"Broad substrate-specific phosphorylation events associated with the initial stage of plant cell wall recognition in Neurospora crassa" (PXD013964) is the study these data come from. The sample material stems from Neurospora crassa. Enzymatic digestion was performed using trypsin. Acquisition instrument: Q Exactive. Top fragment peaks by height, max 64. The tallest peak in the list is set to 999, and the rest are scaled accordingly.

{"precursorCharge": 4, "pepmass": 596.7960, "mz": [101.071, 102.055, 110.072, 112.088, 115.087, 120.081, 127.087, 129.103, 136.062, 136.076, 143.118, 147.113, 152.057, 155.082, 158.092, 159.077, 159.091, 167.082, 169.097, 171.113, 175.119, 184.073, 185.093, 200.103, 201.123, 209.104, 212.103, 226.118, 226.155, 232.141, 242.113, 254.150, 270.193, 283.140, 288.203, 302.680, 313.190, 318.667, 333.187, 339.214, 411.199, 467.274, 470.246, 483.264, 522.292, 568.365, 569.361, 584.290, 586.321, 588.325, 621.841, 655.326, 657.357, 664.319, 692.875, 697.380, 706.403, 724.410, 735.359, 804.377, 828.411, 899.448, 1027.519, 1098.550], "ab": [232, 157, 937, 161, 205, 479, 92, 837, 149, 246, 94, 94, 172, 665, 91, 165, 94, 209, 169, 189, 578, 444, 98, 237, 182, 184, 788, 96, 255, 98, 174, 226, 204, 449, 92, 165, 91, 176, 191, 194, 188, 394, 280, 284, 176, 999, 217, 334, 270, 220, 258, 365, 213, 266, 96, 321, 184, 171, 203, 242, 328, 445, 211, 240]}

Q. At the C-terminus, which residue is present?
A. R (arginine).

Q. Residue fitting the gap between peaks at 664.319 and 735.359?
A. The gap equals 71.040 and corresponds to alanine (A), which has a residue mass of 71.037.

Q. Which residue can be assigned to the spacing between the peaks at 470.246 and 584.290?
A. The residue matching the gap of 114.044 is asparagine (N), residue mass 114.043.

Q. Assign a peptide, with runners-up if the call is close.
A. RLS(+79.97)QVASPGVPNAQAMLNHASR (secure, 99%)

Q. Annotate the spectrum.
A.
- imm Q, 101.07
- imm H, 110.07
- imm R-NH3, 112.09
- b2-NH3++, 127.09
- y1-NH3, 158.09
- y1, 175.12
- int(SPG), 242.11
- int(PGV), 254.15
- b2, 270.19
- int(PNA), 283.14
- y3, 333.19
- b3-H3PO4, 339.21
- int(PNAQ), 411.20
- b4-H3PO4, 467.27
- y4, 470.25
- y5, 584.29
- y12++, 655.33
- b5, 664.32
- y6, 697.38
- b7-H3PO4, 724.41
- b6, 735.36
- b7-H2O, 804.38
- y7, 828.41
- y8, 899.45
- y9, 1027.52
- y10, 1098.55

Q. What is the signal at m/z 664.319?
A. What appears at m/z 664.319 is b5, namely the first 5 residues (RLSQV), charge 1+.

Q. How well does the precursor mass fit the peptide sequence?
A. Taking 596.7968 as the calculated m/z, the error equals -1.3 ppm.

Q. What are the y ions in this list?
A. y1, y3, y4, y5, y6, y7, y8, y9, y10 and y12.

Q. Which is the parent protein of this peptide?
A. Transcriptional activator HAP2 (NCU03033, Q7SGY4), residues 141 to 162.